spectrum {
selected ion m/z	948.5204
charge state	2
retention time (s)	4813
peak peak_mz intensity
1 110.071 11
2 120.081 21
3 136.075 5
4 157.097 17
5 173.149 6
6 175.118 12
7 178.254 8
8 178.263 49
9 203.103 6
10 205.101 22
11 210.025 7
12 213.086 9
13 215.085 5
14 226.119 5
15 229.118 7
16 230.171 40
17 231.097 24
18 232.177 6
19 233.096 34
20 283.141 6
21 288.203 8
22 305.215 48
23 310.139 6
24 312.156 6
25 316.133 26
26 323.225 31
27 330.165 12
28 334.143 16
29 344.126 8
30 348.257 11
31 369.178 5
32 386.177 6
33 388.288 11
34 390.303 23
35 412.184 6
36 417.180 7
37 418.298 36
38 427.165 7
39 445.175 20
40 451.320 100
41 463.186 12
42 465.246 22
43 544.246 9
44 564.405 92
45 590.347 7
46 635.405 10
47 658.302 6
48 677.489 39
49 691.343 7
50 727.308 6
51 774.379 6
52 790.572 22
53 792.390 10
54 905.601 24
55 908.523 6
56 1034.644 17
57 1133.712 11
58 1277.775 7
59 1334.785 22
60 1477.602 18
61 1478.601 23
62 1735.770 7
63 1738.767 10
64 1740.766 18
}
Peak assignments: 157.097 [internal VG] | 203.103 [internal TE-28] | 205.101 [a2] | 213.086 [internal TE-18] | 215.085 [b2-18] | 229.118 [internal EV] | 231.097 [internal TE] | 233.096 [b2] | 305.215 [cleaved tag] | 312.156 [internal TEV-18] | 316.133 [b3-18] | 330.165 [internal TEV] | 334.143 [b3] | 445.175 [b4-18] | 451.320 [y1] | 463.186 [b4] | 544.246 [b5-18] | 564.405 [y2] | 677.489 [y3] | 790.572 [y4] | 905.601 [y5] | 1034.644 [y6] | 1133.712 [y7] | 1277.775 [y9] | 1334.785 [y10]
Matches:
  TMTEVGGSVEDLILK[TMTpro]	near certain, 99%
Mass error: +0.9 ppm
Matched intensity: 55%
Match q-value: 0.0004
Species: Mus musculus

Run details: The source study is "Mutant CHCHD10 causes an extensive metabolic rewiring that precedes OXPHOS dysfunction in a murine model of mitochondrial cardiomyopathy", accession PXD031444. The sample was prepared from Mus musculus. Sample details: material: heart. Proteolysis was carried out with trypsin. Tandem mass spectra were obtained on Orbitrap Fusion Lumos by means of HCD fragmentation.